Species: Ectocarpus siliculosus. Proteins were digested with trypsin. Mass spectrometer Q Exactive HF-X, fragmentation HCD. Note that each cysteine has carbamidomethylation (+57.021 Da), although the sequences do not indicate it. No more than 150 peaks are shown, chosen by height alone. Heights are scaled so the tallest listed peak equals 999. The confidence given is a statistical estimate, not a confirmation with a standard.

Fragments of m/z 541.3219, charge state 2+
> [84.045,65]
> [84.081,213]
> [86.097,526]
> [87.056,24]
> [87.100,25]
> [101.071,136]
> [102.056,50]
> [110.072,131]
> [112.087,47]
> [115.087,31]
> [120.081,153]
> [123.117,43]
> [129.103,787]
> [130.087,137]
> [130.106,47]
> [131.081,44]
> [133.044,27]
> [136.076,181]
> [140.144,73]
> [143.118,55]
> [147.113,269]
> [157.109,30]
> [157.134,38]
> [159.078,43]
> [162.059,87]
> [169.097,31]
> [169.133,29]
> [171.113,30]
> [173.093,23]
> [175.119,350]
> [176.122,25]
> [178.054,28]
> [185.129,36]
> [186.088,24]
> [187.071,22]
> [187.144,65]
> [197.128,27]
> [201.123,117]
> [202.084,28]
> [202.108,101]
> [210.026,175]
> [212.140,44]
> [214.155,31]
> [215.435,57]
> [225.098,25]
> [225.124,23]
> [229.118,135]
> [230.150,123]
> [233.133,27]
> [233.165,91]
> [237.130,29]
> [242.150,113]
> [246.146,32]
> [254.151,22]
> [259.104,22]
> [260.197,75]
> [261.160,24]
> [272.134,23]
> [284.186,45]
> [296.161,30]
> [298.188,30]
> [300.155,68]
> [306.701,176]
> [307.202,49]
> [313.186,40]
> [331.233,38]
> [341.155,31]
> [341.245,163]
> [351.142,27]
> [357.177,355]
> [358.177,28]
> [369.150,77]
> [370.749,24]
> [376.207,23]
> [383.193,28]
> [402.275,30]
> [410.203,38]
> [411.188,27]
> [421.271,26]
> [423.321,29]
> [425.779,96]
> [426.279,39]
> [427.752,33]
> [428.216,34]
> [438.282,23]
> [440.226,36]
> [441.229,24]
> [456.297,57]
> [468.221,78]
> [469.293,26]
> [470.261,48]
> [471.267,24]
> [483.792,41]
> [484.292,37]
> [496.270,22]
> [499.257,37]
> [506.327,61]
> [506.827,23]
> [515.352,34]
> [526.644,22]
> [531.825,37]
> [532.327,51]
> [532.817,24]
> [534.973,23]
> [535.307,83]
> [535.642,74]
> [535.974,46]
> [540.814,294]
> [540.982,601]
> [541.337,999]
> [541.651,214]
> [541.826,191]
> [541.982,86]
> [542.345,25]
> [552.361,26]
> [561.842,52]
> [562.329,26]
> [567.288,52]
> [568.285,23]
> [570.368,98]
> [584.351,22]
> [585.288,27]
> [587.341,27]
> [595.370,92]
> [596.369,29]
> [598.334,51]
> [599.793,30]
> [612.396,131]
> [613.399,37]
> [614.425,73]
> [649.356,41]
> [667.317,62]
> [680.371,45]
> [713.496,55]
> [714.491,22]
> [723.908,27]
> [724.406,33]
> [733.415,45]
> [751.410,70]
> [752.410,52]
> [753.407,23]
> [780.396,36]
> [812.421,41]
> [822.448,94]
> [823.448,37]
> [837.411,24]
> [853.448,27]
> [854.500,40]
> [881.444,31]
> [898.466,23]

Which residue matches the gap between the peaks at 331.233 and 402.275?
A residue mass of 71.037, that of alanine (A), matches the observed gap of 71.042.

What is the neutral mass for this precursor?
Taking the proton mass 1.00728 off the m/z and then multiplying by 2 gives 1080.629 Da.

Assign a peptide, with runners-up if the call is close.
SGSHVVLAALK - 0.99

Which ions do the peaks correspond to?
147.113,y1 +K
260.197,y2 +L
331.233,y3 +A
402.275,y4 +A
515.352,y5 +L
614.425,y6 +V
713.496,y7 +V
425.779,y8^2 +H
469.293,y9^2 +S
369.150,b4
468.221,b5 +V
567.288,b6 +V
680.371,b7 +L
751.410,b8 +A
376.207,b8^2
822.448,b9 +A
129.103,y1-H2O
130.087,y1-NH3
351.142,b4-H2O
341.155,a4
440.226,a5
84.081,K-NH3 immonium
86.097,L/I immonium
110.072,H immonium
87.100,L/I immonium 13C
130.106,y1-H2O 13C
426.279,y8^2 13C
752.410,b8 13C
753.407,b8 13C2
823.448,b9 13C